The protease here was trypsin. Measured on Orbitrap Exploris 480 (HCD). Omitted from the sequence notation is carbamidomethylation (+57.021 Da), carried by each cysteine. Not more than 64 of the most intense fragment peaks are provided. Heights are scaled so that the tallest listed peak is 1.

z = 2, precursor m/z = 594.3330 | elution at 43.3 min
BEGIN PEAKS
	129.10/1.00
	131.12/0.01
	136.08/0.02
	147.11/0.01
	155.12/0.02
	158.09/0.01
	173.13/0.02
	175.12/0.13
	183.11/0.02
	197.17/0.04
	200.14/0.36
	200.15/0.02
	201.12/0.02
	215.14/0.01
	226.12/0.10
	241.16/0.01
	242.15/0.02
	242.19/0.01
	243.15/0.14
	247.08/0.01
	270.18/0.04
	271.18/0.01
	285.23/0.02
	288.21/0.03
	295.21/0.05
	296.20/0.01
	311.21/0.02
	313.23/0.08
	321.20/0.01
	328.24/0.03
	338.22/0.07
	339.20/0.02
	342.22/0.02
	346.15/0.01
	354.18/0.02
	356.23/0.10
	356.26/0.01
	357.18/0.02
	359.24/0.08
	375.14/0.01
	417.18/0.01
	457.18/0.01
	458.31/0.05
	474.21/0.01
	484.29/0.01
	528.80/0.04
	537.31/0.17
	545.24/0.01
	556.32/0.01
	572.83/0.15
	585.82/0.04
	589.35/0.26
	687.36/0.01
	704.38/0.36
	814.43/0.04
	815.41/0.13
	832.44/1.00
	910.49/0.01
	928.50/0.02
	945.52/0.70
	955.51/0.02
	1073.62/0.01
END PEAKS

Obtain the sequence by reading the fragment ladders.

From precursor m/z 594.3330 and charge 2+, the neutral mass comes to 1186.651 Da.

Stepping through the y ions from the C-terminus, beginning from water plus a proton (19.018):
y1 175.12: +156.10 = R
y2 288.21: +113.09 = L/I
y3 359.24: +71.03 = A
y4 458.31: +99.07 = V
y5 589.35: +131.04 = M
y6 704.38: +115.03 = D
y7 832.44: +128.06 = Q
y8 945.52: +113.08 = L/I
y9 1073.62: +128.10 = K
The last y ion falls 114.04 short of MH+, which corresponds to possibly N, or G + G

Starting from a proton (1.007), the b series reads from the N-terminus:
b2 243.15: +242.14 = a mass that would fit E + L/I, or K + N
b3 356.23: +113.08 = L/I
b4 484.29: +128.06 = Q

These singly charged ions give only part of the sequence: {114.04}KLQDMVALR. I and L are not distinguished.

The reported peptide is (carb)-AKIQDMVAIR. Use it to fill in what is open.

The gap of 114.04 is (carb)-A, calculated 114.043.
The whole peptide comes to 1186.649 Da, against 1186.651 measured.

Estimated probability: 0.90
Ion assignments: 158.09 y1-NH3, 175.12 y1, 226.12 b2-NH3, 242.15 internal-IQ, 242.19 internal-KI, 243.15 b2, 247.08 internal-DM, 271.18 y2-NH3, 288.21 y2, 328.24 a3, 338.22 b3-H2O, 339.20 b3-NH3, 342.22 y3-NH3, 346.15 internal-DMV, 356.23 b3, 357.18 internal-IQD, 359.24 y3, 375.14 internal-QDM, 417.18 internal-DMVA, 458.31 y4, 474.21 internal-QDMV, 484.29 b4, 528.80 y9-NH3^2, 537.31 y9^2, 585.82 parent-NH3^2, 589.35 y5, 687.36 y6-NH3, 704.38 y6, 814.43 y7-H2O, 815.41 y7-NH3, 832.44 y7, 928.50 y8-NH3, 945.52 y8, 1073.62 y9